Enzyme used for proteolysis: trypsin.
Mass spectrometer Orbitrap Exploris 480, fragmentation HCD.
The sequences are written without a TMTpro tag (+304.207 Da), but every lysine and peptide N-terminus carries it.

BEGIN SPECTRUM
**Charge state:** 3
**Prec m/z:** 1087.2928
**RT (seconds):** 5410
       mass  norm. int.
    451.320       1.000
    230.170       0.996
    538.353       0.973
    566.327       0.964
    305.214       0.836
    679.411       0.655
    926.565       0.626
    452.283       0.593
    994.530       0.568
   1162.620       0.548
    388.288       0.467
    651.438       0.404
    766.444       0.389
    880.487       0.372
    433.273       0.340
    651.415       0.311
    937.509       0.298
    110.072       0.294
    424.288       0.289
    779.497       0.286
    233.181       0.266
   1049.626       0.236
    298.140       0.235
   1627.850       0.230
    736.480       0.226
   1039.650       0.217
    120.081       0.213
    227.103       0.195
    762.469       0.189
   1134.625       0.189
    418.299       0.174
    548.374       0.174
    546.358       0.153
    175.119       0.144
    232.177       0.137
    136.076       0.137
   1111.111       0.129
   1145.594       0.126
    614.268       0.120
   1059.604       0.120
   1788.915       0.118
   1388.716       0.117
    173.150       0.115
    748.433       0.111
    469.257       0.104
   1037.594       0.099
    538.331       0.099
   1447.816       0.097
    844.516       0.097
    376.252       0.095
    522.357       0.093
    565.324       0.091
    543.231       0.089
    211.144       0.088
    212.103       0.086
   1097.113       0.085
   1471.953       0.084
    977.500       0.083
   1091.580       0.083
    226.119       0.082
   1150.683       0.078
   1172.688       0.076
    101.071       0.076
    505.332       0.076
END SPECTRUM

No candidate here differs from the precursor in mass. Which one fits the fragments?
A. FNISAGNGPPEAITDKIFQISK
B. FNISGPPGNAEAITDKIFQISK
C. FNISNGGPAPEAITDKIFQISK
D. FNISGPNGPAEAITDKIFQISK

Answer: C
A count of matched b and y ions gives 18 for A, 16 for B, 22 for C and 17 for D.

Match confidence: near certain
Annotation: {"101.071": "Q immonium", "120.081": "F immonium", "212.103": "GGP internal", "226.119": "GPA internal", "227.103": "PE internal", "298.140": "APE internal", "305.214": "whole tag", "424.288": "a1", "451.320": "y1", "452.283": "b1", "538.331": "a2", "538.353": "y2", "566.327": "b2", "651.415": "a3", "651.438": "y3", "679.411": "b3", "736.480": "y7++", "748.433": "b4-H2O", "762.469": "y4-NH3", "766.444": "b4", "779.497": "y4", "844.516": "y9++", "880.487": "b5", "926.565": "y5", "937.509": "b6", "977.500": "b7-NH3", "994.530": "b7", "1039.650": "y6", "1049.626": "y13++", "1091.580": "b8", "1111.111": "b16++", "1134.625": "a9", "1145.594": "b9-NH3", "1162.620": "b9", "1388.716": "b11", "1471.953": "y7", "1788.915": "b15"}